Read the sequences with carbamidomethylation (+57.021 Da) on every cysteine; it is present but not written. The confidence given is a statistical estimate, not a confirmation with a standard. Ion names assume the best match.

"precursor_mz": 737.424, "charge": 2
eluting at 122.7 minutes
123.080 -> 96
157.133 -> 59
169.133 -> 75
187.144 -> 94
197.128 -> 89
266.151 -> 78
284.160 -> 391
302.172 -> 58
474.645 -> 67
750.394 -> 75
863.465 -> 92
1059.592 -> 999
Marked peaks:
750.39 y7
863.47 y8 +I
1059.59 y10 +PV
302.17 b3 +IST
284.16 b3-H2O
169.13 int(PV-CO)
197.13 int(PV)
Candidate peptides:
#1 ISTLPVISFNIGGR | high, 90%
Modifications: none; Theoretical neutral mass: 1472.8351 Da; Share of listed intensity explained: 82%; Cleavages seen: 4 of 13; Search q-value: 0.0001; Measured neutral mass: 1472.833 Da; Residues the ladder does not order: I1-T3, P5-V6, S8-R14

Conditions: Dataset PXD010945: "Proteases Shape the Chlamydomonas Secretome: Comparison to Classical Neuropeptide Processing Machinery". This one is from Chlamydomonas reinhardtii. Sample conditions: material: soluble secretome of mating gametes; extract: SDS-PAGE gel slice, tryptic digest. Protease for the digest: trypsin. Run on Orbitrap Fusion.